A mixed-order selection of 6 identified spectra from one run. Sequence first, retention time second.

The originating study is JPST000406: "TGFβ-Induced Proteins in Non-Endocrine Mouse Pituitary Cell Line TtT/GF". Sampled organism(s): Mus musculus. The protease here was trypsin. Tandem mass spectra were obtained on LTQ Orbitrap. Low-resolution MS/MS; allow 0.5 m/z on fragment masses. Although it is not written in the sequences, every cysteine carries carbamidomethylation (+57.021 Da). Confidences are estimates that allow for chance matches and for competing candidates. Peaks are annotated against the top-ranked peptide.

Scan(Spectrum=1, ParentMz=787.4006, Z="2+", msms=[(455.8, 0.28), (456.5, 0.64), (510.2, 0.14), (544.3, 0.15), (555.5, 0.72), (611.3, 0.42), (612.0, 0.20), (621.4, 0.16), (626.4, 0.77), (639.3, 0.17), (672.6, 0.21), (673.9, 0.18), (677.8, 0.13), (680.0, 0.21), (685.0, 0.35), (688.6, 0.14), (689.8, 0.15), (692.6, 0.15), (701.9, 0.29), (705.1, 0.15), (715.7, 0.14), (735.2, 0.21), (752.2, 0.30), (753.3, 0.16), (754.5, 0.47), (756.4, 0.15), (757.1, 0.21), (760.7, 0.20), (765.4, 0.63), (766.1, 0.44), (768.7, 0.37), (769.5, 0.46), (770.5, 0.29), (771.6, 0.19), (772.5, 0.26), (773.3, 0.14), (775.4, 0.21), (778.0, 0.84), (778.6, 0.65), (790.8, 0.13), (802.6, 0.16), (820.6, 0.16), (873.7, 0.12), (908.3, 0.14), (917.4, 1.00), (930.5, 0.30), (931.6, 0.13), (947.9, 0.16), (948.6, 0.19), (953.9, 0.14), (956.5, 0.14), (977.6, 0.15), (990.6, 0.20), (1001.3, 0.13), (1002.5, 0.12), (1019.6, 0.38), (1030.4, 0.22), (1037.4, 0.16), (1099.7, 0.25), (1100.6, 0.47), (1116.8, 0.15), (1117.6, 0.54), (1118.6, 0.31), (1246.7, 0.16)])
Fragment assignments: y3 = 456.5, y4 = 555.5, y5 = 626.4, y6 = 754.5, y7 = 917.4, y9 = 1117.6, y10 = 1246.7, b5 = 544.3, b7 = 820.6, b8 = 948.6, b9 = 1019.6, b7-H2O = 802.6, b8-H2O = 930.5, b10-H2O or y9-NH3 = 1100.6, p-H2O++ = 778.6, b8-H2O iso1 = 931.6
Candidate: LTLESLYQAVCDR(+6.02)
Estimated confidence: confident, 99%
Recorded at 79.8 min

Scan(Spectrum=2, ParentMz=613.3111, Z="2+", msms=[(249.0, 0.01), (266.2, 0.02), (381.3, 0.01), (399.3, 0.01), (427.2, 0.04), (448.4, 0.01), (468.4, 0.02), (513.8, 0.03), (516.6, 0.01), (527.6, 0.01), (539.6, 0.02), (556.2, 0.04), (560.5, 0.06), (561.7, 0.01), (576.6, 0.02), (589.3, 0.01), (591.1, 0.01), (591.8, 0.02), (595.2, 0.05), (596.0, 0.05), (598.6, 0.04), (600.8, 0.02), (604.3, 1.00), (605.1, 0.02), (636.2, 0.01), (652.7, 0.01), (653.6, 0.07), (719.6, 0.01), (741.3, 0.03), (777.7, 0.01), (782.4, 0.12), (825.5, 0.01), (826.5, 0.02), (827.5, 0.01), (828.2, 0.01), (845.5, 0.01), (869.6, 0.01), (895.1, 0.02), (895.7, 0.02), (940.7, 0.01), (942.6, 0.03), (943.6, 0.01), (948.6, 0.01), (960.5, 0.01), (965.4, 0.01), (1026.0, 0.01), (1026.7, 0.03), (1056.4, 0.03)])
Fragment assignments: y2 = 266.2, y4 = 468.4, y6 = 653.6, y7 = 782.4, y8 = 895.7, y9 = 1026.7, y9++ = 513.8, b4-NH3 = 427.2, b7-NH3 = 741.3, b9-H2O = 942.6, p-H2O++ = 604.3
Candidate: QAMLENASDIK(+6.02)
Estimated confidence: confident, 99%
Recorded at 43.0 min

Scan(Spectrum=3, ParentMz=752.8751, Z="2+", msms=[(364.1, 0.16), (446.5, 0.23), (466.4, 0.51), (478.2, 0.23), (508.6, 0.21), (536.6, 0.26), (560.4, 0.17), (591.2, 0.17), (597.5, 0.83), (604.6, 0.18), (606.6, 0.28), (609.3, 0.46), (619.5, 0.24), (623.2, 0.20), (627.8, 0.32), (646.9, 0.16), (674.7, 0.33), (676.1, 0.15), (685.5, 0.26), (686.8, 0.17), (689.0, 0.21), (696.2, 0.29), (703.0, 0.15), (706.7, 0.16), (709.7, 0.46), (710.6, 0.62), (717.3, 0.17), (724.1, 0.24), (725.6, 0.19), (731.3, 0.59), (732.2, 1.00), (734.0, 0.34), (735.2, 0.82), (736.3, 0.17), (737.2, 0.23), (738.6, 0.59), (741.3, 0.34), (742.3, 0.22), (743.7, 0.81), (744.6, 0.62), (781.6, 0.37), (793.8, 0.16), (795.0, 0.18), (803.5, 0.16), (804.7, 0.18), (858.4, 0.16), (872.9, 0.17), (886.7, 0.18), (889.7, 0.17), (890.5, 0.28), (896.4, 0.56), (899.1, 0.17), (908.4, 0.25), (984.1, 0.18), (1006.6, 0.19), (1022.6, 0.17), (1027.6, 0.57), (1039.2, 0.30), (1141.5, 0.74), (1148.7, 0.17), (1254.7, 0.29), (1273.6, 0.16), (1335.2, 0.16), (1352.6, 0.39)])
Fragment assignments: y4 = 466.4, y5 = 597.5, y6 = 710.6, y7 = 781.6, y8 = 896.4, y9 = 1027.6, y10 = 1141.5, y11 = 1254.7, y11++ = 627.8, y12++ = 709.7, b3 = 364.1, b4 = 478.2, b5 = 609.3, b8 = 908.4, b12 = 1352.6, b5-H2O = 591.2, b8-H2O = 890.5, b9-NH3 = 1022.6, p-H2O++ = 743.7
Candidate: SYLNMDAIMEAIK(+6.02)
Estimated confidence: confident, 99%
Recorded at 86.1 min

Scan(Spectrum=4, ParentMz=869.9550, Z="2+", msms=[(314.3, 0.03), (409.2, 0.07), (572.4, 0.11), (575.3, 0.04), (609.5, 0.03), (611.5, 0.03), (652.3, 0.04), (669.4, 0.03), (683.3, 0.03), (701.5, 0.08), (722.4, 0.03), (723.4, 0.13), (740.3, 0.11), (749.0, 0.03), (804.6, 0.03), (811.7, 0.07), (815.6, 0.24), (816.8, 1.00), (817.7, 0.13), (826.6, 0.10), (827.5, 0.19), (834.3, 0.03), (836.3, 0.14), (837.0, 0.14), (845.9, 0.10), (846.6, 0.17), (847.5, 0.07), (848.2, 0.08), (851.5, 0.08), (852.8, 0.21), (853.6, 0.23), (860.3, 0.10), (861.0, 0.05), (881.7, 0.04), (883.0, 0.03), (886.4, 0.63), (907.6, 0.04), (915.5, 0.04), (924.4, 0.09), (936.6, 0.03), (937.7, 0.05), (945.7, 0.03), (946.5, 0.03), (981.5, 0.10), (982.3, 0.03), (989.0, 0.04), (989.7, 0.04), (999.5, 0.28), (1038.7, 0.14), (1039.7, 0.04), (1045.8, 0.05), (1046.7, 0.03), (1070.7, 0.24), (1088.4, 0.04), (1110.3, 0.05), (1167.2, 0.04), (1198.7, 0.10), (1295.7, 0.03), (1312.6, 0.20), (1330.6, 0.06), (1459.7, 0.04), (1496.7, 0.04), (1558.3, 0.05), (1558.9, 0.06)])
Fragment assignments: y4 = 572.4, y5 = 701.5, y6 = 815.6, y7 = 886.4, y8 = 999.5, y9 = 1070.7, y10 = 1198.7, y11 = 1312.6, y13++ = 749.0, b3 = 314.3, b6 = 669.4, b8 = 853.6, b9 = 924.4, b10 = 1038.7, b12 = 1330.6, b13 = 1459.7, b14 = 1558.9, y5-H2O = 683.3, y8-H2O = 981.5, y11-NH3 = 1295.7, b6-NH3 = 652.3, b7-H2O = 722.4, b7-NH3 = 723.4, b8-NH3 = 836.3, b9-NH3 = 907.6, p-H2O++ = 861.0, y8-H2O iso1 = 982.3, b10 iso1 = 1039.7
Candidate: IEAINQAIANEYEVR(+6.02)
Estimated confidence: confident, 99%
Recorded at 60.3 min

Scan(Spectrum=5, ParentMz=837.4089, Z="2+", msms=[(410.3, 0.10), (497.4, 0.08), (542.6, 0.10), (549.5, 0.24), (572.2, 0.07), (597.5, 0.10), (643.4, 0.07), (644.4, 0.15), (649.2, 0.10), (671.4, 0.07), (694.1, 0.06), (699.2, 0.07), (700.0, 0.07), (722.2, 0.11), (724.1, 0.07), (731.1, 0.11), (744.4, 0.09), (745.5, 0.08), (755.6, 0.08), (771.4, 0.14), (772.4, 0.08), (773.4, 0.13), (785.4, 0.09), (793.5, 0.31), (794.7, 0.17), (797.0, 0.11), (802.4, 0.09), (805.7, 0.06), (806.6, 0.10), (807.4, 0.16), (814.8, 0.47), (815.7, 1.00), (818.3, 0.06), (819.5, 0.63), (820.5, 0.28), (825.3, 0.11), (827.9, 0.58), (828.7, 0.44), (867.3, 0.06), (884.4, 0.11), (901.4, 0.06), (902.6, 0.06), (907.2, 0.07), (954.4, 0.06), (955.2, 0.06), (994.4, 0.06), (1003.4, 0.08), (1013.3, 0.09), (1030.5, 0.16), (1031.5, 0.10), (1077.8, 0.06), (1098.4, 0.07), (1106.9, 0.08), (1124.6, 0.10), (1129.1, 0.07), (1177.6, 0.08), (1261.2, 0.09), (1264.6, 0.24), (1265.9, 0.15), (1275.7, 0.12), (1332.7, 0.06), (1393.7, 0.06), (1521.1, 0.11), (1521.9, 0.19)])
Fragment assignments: y4 = 410.3, y5 = 497.4, y6 = 644.4, y7 = 773.4, y12 = 1332.7, y13++ = 731.1, b6 = 671.4, b7 = 802.4, b8 = 901.4, b9 = 1030.5, b10 = 1177.6, b11 = 1264.6, b14 = 1521.9, y14-H2O++ = 771.4, b7-NH3 = 785.4, b8-NH3 = 884.4, a6 = 643.4, b9 iso1 = 1031.5
Candidate: NVQAEEMVEFSSGLK(+6.02)
Estimated confidence: confident, 99%
Recorded at 63.7 min

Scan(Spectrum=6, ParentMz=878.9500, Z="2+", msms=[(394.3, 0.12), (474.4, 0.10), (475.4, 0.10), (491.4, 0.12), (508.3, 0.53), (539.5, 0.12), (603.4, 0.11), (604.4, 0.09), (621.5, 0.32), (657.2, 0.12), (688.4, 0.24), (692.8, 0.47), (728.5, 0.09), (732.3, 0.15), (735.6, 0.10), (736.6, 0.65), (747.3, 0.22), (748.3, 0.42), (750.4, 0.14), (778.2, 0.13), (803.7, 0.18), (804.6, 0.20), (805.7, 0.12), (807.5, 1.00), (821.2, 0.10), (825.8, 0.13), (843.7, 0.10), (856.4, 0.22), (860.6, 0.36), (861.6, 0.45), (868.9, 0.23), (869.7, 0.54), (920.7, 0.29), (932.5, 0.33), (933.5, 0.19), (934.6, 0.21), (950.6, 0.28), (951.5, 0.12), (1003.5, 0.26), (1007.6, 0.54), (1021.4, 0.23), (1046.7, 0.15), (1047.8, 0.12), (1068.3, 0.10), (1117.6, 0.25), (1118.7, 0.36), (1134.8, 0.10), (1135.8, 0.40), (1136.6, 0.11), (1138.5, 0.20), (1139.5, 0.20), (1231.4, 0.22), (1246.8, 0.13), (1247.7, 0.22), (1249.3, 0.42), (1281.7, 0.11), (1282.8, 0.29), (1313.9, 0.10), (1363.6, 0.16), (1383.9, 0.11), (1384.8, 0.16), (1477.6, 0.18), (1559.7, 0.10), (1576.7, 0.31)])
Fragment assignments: y3 = 394.3, y4 = 508.3, y5 = 621.5, y6 = 736.6, y7 = 807.5, y8 = 920.7, y9 = 1007.6, y10 = 1135.8, y11 = 1282.8, b4 = 475.4, b6 = 750.4, b8 = 950.6, b12 = 1363.6, b14 = 1576.7, y4-NH3 = 491.4, y5-H2O = 603.4, b6-H2O = 732.3, b8-H2O = 932.5, b9-H2O = 1003.5, b14-NH3 = 1559.7, b10-H2O or y10-NH3 = 1118.7, p-H2O++ = 869.7, b8 iso1 = 951.5
Candidate: MTELFQSLADLNNVR(+6.02)
Estimated confidence: confident, 99%
Recorded at 80.5 min